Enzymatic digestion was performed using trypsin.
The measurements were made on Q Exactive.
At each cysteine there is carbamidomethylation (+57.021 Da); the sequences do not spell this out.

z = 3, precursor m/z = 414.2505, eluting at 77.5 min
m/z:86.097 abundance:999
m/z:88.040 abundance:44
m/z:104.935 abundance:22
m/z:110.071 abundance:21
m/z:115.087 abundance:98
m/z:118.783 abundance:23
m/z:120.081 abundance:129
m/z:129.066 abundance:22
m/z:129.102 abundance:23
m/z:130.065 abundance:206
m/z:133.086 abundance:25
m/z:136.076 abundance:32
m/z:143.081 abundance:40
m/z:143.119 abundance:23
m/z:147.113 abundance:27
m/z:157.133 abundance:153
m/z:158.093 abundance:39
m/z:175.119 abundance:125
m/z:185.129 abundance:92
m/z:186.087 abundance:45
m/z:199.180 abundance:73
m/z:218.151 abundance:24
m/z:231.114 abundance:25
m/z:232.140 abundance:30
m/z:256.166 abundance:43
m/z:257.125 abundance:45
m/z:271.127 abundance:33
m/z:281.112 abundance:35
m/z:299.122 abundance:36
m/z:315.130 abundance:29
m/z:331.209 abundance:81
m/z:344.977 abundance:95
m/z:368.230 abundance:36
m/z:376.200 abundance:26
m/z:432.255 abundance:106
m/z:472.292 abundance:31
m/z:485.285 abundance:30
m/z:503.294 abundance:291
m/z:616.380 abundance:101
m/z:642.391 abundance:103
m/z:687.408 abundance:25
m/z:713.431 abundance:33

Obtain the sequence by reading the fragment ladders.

The neutral mass is 1239.730 Da for the 3+ precursor at m/z 414.2505.

Start at 19.018 (water plus a proton) and follow the y series from the C-terminus:
y1 175.119: +156.101 = R
y2 232.140: +57.021 = G
y3 331.209: +99.069 = V
y4 432.255: +101.046 = T
y5 503.294: +71.039 = A
y6 616.380: +113.086 = L/I
y7 687.408: +71.028 = A
The last y ion falls 553.33 short of MH+, which corresponds to a gap of unknown composition

b series read N-terminus first; origin at a proton (1.007):
b2 143.081: +142.074 = possibly A + A
b3 256.166: +113.085 = L/I

Joining the ladders at b 256.166 and y 687.408: 298.17 = a gap of unknown composition

From these steps alone: <gap 142.074>L<gap 298.17>ALATVGR. L stands for leucine or isoleucine, which have the same mass.

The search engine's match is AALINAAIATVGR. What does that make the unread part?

Gap 142.074 -> AA (142.074)
Gap 298.17 -> INA (298.164)
Total: 1239.730 Da calculated, 1239.730 Da from the precursor.

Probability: 99%
Peak annotations: y(1) at 175.119, y(2) at 232.140, y(3) at 331.209, y(4) at 432.255, y(5) at 503.294, y(6) at 616.380, y(7) at 687.408, b(2) at 143.081, b(3) at 256.166, y(1)-NH3 at 158.093, y(5)-H2O at 485.285, a(2) at 115.087, internal AL-CO at 157.133, internal AL at 185.129, internal NA at 186.087, internal NAA at 257.125, imm. L/I at 86.097